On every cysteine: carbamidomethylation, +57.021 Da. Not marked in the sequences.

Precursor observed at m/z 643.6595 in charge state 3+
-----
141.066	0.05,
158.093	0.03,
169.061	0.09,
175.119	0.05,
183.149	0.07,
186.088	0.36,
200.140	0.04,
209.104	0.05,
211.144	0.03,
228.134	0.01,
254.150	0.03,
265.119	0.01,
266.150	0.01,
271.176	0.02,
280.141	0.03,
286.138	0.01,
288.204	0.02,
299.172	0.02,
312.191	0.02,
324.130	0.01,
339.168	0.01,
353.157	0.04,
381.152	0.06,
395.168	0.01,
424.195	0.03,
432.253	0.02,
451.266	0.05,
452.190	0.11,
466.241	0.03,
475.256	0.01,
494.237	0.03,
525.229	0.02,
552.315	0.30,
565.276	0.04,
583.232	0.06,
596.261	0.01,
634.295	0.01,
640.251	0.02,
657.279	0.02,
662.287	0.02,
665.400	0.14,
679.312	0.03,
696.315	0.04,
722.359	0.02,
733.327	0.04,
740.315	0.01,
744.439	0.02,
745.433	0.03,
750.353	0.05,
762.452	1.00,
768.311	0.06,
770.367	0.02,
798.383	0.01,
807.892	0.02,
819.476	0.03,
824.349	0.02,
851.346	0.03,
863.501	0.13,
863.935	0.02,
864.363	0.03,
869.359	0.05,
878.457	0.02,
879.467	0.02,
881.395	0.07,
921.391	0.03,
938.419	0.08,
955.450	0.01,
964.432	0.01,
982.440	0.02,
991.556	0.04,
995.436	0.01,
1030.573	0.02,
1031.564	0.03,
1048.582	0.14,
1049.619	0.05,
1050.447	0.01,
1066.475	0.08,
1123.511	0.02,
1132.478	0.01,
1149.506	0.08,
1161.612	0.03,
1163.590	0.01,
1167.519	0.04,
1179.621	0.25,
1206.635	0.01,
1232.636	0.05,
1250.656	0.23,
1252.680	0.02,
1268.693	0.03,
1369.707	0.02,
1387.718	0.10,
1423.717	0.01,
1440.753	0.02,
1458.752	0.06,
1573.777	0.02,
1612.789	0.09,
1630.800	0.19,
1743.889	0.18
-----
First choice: ANIGDAHAMGQTPITYIR
Certainty: very high, 99%
Close rivals: -
Mods: none
Molecular formula: C83H133N25O26S
Monoisotopic mass: 1927.9574 Da
Intensity explained: 80%
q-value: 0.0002
Protein: alanine transaminase (LOC113498369, A0A7E5W0R8)
Location: 116-133
Observed mass: 1927.957 Da
Annotated peaks: y6 762.45; b2 186.09; y4 552.32; y10 1179.62; y11 1250.66; y15 1630.80; y16 1743.89; y9 1048.58; y5 665.40; y7 863.50; y12 1387.72; b2-NH3 169.06; y15-H2O 1612.79; b10 938.42; b12-H2O 1149.51; b11 1066.48; internal PI-CO 183.15; b9 881.40; internal GDAH 381.15; y13 1458.75; y3 451.27; internal AH 209.10; y1 175.12; b8 750.35; b12 1167.52; y8 991.56; internal NI-CO 200.14; b8-NH3 733.33; b7 679.31; a2 158.09; b10-NH3 921.39; b9-NH3 864.36; y10-H2O 1161.61; internal PI 211.14; y6-NH3 745.43; internal AHA 280.14; y6-H2O 744.44; y13-H2O 1440.75; y16-NH3++ 863.94; y9-H2O 1030.57; b7-NH3 662.29; a3 271.18; b6-NH3 525.23; y12-H2O 1369.71; internal TPI 312.19; b3 299.17; y14 1573.78; y7++ 432.25; a8 722.36; y2 288.20; internal DAHA 395.17; b4-NH3 339.17; internal DAH 324.13; internal IGD 286.14; internal NI 228.13; internal TY 265.12; internal PITY 475.26

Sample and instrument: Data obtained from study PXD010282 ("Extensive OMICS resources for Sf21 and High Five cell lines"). Organisms in this study: Spodoptera frugiperda and Trichoplusia ni. Recorded for this sample: strain: High Five; material: cells; extract: tryptic peptides, high pH reversed-phase prefractionated; method: MaxQuant Andromeda peak list, HCD FTMS. Proteolysis was carried out with trypsin. Fragment peaks have been charge-reduced to 1+ wherever their charge could be determined.